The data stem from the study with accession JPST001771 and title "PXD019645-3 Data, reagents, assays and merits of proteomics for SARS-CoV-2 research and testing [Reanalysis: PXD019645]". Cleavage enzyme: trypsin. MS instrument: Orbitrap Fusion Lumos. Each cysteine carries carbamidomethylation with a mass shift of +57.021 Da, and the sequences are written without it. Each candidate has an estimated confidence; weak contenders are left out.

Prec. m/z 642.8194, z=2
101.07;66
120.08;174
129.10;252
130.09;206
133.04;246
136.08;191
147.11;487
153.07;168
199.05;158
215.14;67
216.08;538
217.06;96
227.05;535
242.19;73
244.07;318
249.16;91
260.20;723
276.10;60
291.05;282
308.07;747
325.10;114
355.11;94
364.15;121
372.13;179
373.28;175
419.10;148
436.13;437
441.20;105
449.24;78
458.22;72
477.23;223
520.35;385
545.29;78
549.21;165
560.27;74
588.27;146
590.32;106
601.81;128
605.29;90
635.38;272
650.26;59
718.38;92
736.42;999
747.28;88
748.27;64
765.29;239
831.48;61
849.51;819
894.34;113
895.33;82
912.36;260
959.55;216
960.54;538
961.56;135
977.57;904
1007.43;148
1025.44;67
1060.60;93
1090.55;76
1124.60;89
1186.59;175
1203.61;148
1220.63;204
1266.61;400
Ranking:
1) CM(+15.99)QLTDFILK [0.99]
Modified residues: oxidation on M2; Share of listed intensity explained: 70%; Bonds covered: 9 of 9; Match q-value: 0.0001; Measured neutral mass: 1283.624 Da
Explained peaks: 736.42 -> y6; 977.57 -> y8; 849.51 -> y7; 308.07 -> b2; 260.20 -> y2; 960.54 -> y8-17; 147.11 -> y1; 436.13 -> b3; 520.35 -> y4; 244.07 -> b2-64; 635.38 -> y5; 912.36 -> b7; 129.10 -> y1-18; 133.04 -> a1; 765.29 -> b6; 477.23 -> LTDF internal; 959.55 -> y8-18; 130.09 -> y1-17; 372.13 -> b3-64; 373.28 -> y3; 120.08 -> Imm-F; 549.21 -> b4; 1007.43 -> b8-18; 419.10 -> b3-17; 364.15 -> TDF internal; 894.34 -> b7-18; 1060.60 -> y9-64; 1124.60 -> y9; 747.28 -> b6-18; 895.33 -> b7-17; 242.19 -> y2-18; 458.22 -> QLTD internal; 215.14 -> LT internal; 1025.44 -> b8; 101.07 -> Imm-Q; 748.27 -> b6-17; 276.10 -> M(+15.99)Q internal; 650.26 -> b5